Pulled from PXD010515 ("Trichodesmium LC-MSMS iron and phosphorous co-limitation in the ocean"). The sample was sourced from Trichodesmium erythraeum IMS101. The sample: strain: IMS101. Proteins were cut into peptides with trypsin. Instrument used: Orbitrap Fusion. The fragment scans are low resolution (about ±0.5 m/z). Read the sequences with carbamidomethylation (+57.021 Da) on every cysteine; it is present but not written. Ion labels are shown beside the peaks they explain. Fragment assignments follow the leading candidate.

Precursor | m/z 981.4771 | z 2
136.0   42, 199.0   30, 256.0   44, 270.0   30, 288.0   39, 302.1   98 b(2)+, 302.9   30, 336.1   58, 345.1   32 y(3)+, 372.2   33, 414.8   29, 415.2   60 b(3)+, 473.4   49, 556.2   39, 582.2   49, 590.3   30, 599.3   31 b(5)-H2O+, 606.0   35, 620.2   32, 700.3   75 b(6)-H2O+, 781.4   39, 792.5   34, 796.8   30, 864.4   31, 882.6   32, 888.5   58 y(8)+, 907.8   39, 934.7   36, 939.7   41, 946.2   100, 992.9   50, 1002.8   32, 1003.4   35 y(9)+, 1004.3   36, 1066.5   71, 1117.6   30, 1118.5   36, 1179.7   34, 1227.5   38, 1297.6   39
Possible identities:
  (ac)-MQLTTTQLDNSNIDTPK: 0.90
Modifications: acetylation on the N-terminus; Monoisotopic mass: 1960.9412 Da; Mass error: -0.8 ppm; Matched intensity: 23%; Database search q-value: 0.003; From protein: Cobalamin synthesis protein, P47K (Tery_0441, Q119C4); Organism: Trichodesmium erythraeum; Neutral mass: 1960.940 Da